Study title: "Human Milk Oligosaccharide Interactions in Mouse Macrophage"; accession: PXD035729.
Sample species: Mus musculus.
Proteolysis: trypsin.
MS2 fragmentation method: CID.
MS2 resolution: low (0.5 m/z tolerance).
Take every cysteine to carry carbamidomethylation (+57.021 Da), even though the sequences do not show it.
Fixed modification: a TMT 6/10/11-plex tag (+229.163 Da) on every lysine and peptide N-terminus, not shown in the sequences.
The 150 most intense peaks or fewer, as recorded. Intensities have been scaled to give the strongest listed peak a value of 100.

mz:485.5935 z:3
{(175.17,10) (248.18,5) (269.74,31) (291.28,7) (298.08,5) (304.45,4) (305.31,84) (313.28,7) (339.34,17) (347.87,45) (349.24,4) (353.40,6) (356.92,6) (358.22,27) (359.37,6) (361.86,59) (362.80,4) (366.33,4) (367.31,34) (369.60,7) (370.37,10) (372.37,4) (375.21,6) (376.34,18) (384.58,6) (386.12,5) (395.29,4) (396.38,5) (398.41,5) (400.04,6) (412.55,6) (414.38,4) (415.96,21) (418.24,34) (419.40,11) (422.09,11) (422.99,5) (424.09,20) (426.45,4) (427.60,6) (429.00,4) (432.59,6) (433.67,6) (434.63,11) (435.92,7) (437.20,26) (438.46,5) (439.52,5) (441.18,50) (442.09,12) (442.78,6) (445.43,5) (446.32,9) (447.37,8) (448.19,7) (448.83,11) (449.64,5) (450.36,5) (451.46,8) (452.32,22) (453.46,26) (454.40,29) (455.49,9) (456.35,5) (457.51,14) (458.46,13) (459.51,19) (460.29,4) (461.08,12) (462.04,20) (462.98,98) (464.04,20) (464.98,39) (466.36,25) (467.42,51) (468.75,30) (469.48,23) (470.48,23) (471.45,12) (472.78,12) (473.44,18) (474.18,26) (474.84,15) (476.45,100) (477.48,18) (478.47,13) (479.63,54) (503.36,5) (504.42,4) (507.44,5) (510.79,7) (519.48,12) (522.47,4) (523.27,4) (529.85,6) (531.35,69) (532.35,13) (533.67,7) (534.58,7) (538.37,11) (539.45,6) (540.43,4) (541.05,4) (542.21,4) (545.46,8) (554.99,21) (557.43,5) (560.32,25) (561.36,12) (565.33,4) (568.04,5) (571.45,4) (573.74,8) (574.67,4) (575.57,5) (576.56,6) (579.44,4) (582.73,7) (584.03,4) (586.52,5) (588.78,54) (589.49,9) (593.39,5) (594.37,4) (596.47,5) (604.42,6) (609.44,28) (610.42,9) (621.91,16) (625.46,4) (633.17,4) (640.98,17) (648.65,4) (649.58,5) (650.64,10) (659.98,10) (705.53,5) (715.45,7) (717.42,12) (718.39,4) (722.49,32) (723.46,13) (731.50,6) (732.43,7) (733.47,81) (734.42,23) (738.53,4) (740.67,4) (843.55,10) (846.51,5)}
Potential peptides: {"HGNALW(+15.99)LNER": "favoured, 75%"}
Peak labels:
462.98: b6^2+
305.31: b4^2+
733.47: y5
531.35: y4
361.86: b5^2+
479.63: parent-18^3+
367.31: b1 or y5^2+
418.24: y3
722.49: b5
269.74: b3^2+
609.44: b4
734.42: y5 M+1
424.09: y6^2+
459.51: y7^2+
339.34: a1
640.98: b9^2+
532.35: y4 M+1
723.46: b5 M+1
519.48: b7^2+
538.37: b3
419.40: y3 M+1
175.17: y1
610.42: b4 M+1
846.51: y6